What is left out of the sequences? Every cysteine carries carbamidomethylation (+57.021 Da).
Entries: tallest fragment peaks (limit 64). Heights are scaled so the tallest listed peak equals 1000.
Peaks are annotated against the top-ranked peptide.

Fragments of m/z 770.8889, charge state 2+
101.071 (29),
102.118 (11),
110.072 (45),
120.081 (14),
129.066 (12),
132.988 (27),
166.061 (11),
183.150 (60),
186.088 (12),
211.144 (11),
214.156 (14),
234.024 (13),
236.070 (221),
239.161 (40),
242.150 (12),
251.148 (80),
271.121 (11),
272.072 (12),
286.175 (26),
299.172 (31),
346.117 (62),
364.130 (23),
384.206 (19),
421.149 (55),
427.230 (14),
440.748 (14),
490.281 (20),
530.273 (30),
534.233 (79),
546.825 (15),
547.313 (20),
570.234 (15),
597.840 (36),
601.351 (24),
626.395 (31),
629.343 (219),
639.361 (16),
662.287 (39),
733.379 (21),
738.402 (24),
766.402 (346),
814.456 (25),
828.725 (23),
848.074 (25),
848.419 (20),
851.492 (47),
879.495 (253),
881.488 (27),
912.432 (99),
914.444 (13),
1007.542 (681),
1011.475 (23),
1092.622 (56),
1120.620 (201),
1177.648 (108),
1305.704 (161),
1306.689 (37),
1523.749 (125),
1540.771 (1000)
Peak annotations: 236.070 -> y2+ +CG, 364.130 -> y3+ +Q, 421.149 -> y4+ +G, 534.233 -> y5+ +I, 662.287 -> y6+ +Q, 912.432 -> y8+ +HI, 530.273 -> b4+, 629.343 -> b5+ +V, 766.402 -> b6+ +H, 879.495 -> b7+ +I, 1007.542 -> b8+ +Q, 1120.620 -> b9+ +I, 1177.648 -> b10+ +G, 1305.704 -> b11+ +Q, 733.379 -> b12++ +C, 346.117 -> y3-H2O+, 271.121 -> b2-NH3+, 601.351 -> a5+, 738.402 -> a6+, 851.492 -> a7+, 1540.771 -> precursor+, 186.088 -> int GQ, 214.156 -> int IQ-CO, 242.150 -> int IQ, 251.148 -> int HI, 299.172 -> int QIG, 427.230 -> int QIGQ, 101.071 -> immonium Q, 110.072 -> immonium H
Peptide: MREIVHIQIGQCG, 99%
Monoisotopic mass: 1539.7650 Da | Error: -1.1 ppm | From protein: Tubulin beta-1 chain (TUBB1, Q9H4B7) | Organism: Homo sapiens | Residues the ladder does not order: M1-I4

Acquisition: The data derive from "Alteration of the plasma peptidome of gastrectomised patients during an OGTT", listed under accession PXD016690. Origin (species): Homo sapiens. Plasma (50 µL) precipitated with 80% acetonitrile (with bovine insulin internal standard), supernatant dried under nitrogen, Oasis HLB PRiME SPE cleanup, reconstituted in 0.1% formic acid; LC-MS on Q Exactive Plus. Recorded for this sample: material: blood plasma; extract: acetonitrile precipitation and HLB solid-phase extraction (peptides). Data were acquired on peptides that had not been treated with a protease.